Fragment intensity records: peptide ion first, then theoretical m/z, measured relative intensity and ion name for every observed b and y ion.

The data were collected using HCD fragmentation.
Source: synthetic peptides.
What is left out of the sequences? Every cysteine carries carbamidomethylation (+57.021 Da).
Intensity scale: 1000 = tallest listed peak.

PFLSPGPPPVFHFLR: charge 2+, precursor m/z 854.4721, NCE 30
<pre>
175.119 = 96 = y1
245.128 = 436 = b2
358.213 = 218 = b3
435.271 = 33 = y3
445.245 = 228 = b4
506.790 = 94 = y8++
542.297 = 31 = b5
555.316 = 268 = y9++
583.827 = 104 = y10++
632.353 = 393 = y11++
675.870 = 152 = y12++
915.520 = 88 = y7
1109.625 = 260 = y9
1166.647 = 174 = y10
1263.700 = 1000 = y11
1350.732 = 266 = y12
1463.816 = 42 = y13
</pre>

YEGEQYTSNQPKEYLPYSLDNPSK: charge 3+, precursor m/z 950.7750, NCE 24
<pre>
147.113 = 28 = y1
234.145 = 14 = y2
293.113 = 998 = b2
331.198 = 231 = y3
350.135 = 277 = b3
445.241 = 225 = y4
479.177 = 267 = b4
510.753 = 476 = y9++
560.267 = 95 = y5
567.295 = 62 = y10++
607.236 = 188 = b5
673.352 = 49 = y6
760.384 = 141 = y7
770.299 = 122 = b6
777.839 = 47 = b13++
825.922 = 234 = y14++
859.371 = 54 = b14++
871.347 = 60 = b7
889.952 = 28 = y15++
915.913 = 79 = b15++
923.447 = 81 = y8
946.973 = 63 = y16++
958.379 = 16 = b8
990.489 = 179 = y17++
1020.500 = 1000 = y9
1041.013 = 314 = y18++
1072.422 = 28 = b9
1122.545 = 311 = y19++
1133.584 = 127 = y10
1186.574 = 237 = y20++
1200.480 = 89 = b10
1251.095 = 42 = y21++
1279.606 = 458 = y22++
1296.647 = 70 = y11
1344.127 = 49 = y23++
1425.690 = 51 = y12
1650.837 = 46 = y14
1830.818 = 30 = b15
</pre>

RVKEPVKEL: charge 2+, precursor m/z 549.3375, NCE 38
<pre>
132.102 = 87 = y1
256.177 = 30 = b2
305.687 = 206 = b5++
355.221 = 132 = b6++
384.272 = 149 = b3
389.239 = 277 = y3
419.269 = 287 = b7++
483.790 = 405 = b8++
513.314 = 408 = b4
585.361 = 28 = y5
610.367 = 65 = b5
709.436 = 1000 = b6
837.531 = 424 = b7
966.573 = 33 = b8
</pre>